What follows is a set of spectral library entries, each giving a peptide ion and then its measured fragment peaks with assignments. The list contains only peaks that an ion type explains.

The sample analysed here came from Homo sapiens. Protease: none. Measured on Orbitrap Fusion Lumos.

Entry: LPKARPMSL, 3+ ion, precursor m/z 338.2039
132.102 41 y1
183.149 16 a2
201.123 4 y2-H2O
211.144 9 b2
219.134 17 y2
356.240 8 int KAR
393.221 4 y7-NH3++
453.292 20 int PKAR
456.237 7 int ARPM
550.344 15 int PKARP
566.376 15 b5
656.352 9 y6-H2O
663.428 9 b6
674.364 60 y6
681.386 100 int PKARPM
766.476 24 a7
784.450 8 y7-H2O
794.471 32 b7
802.459 61 y7
853.505 16 a8
863.487 13 b8-H2O
881.500 26 b8
899.511 21 y8
P(correct): 99%

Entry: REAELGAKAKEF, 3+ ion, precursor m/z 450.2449
120.081 11 imm(F)
166.086 9 y1
200.139 4 int AK
277.117 4 y2-H2O
311.681 1 y5++
328.198 1 int GAKA
357.187 4 b3
423.224 1 y3
458.234 4 a4
486.230 34 b4
494.260 5 y4
571.319 2 a5
599.314 4 b5
605.325 2 y5-NH3
622.354 5 y5
656.335 9 b6
693.392 5 y6
699.377 4 a7
727.372 10 b7
732.405 1 y7-H2O
750.413 13 y7
855.466 5 b8
863.496 10 y8
898.505 1 a9
908.497 4 b9-H2O
926.505 8 b9
1054.597 10 b10
1155.646 6 a11
1165.630 21 b11-H2O
1183.639 23 b11
1348.718 100 precursor
P(correct): 99%

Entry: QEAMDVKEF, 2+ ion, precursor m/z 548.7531
120.081 56 imm(F)
166.086 78 y1
201.086 15 int EA
215.102 23 int DV
228.170 13 int VK
230.113 23 a2
240.097 16 b2-H2O
241.081 39 b2-NH3
258.108 31 b2
277.118 60 y2-H2O
295.127 11 y2
311.133 11 b3-H2O
312.118 48 b3-NH3
318.111 25 int AMD
329.144 12 b3
357.212 10 int VKE
423.222 60 y3
472.239 16 int DVKE
522.291 49 y4
557.201 65 b5-H2O
558.183 31 b5-NH3
637.317 94 y5
656.267 61 b6-H2O
768.360 57 y6
784.361 40 b7-H2O
839.393 53 y7
913.405 100 b8-H2O
914.387 18 b8-NH3
968.435 10 y8
P(correct): 99%

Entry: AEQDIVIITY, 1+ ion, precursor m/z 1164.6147
173.092 5 a2
201.087 23 b2
283.128 8 y2
326.243 8 int IVI
328.186 28 int DIV
329.145 24 b3
355.124 26 int EQD-H2O
357.176 32 int QDI
373.135 21 int EQD
441.270 8 int DIVI
444.171 100 b4
456.244 16 int QDIV
486.219 10 int EQDI
529.261 40 a5
539.244 18 b5-H2O
540.228 5 b5-NH3
557.255 72 b5
628.328 10 a6
638.312 11 b6-H2O
639.294 5 b6-NH3
656.323 52 b6
769.406 11 b7
P(correct): 99%